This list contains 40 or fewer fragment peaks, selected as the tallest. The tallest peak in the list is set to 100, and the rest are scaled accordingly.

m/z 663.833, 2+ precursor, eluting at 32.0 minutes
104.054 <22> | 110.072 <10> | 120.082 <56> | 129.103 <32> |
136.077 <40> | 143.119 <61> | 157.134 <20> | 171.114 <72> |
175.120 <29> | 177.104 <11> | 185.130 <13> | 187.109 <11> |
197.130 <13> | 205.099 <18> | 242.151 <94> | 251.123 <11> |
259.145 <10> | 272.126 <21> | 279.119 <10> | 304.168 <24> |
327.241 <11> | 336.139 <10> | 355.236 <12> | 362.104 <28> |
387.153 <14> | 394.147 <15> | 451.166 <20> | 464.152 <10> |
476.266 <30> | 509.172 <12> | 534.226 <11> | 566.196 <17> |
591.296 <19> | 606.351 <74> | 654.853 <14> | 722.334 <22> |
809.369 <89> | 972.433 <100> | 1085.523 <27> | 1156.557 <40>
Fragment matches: 104.054 -> imm. M | 136.077 -> imm. Y | 143.119 -> a(2) | 157.134 -> internal AL-CO | 171.114 -> b(2) | 175.120 -> y(1) | 185.130 -> internal AL | 242.151 -> b(3) | 327.241 -> a(4) | 355.236 -> b(4) | 476.266 -> y(4) | 591.296 -> y(5) | 722.334 -> y(6) | 809.369 -> y(7) | 972.433 -> y(8) | 1085.523 -> y(9) | 1156.557 -> y(10)
Interpretation: AVALYSMDAMVR
Match confidence: almost certain
Competing matches: none
PTMs: none; Elemental formula: C57H95N15O17S2; Calculated monoisotopic mass: 1325.6472 Da; Matched intensity: 61%; Bonds covered: 8 of 11; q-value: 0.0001; Protein match: Glycosyl transferase (C3Y92_18795, A0A4P6HPF3); Observed mass: 1325.651 Da

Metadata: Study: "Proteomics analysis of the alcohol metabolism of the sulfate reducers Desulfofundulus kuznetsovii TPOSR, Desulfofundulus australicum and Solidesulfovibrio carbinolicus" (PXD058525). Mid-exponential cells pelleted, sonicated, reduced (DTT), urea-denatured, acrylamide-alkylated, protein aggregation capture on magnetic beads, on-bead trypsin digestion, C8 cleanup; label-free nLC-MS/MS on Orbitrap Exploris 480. Sample details: material: cells; genotype: wild type; treatment: electron donor: methanol; dose: 20 mM; medium: sulfate basal medium with cobalt and vitamin B12; time: mid-exponential phase. The proteins had been digested by trypsin. Peptides were fragmented with HCD and the spectra were recorded on Orbitrap Exploris 480.